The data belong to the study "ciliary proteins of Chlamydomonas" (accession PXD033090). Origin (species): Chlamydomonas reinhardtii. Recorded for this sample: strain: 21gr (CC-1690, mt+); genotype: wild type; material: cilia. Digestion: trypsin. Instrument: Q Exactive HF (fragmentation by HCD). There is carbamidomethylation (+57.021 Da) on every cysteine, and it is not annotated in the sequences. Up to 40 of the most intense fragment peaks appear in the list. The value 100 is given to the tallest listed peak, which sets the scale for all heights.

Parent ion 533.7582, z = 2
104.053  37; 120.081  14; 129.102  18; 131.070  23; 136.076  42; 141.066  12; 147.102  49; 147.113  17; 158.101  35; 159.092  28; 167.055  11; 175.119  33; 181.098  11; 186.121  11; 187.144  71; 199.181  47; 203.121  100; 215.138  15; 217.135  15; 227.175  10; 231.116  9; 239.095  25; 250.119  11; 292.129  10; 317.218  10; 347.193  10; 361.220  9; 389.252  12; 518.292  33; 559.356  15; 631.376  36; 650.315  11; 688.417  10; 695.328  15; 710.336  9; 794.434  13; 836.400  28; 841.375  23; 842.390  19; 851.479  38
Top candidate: MVWDSMAVK
ID confidence: confident
Formula: C47H75N11O13S2; Precursor mass error: +2.9 ppm; Intensity explained: 27%; Bond coverage: 4 of 8; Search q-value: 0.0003; Neutral mass: 1065.502 Da
Fragment ions: M immonium (104.053); y1-H2O (129.102); y1 (147.113); W immonium (159.092); a2 (203.121); b2 (231.116); y3 (317.218); y6 (650.315); y7 (836.400)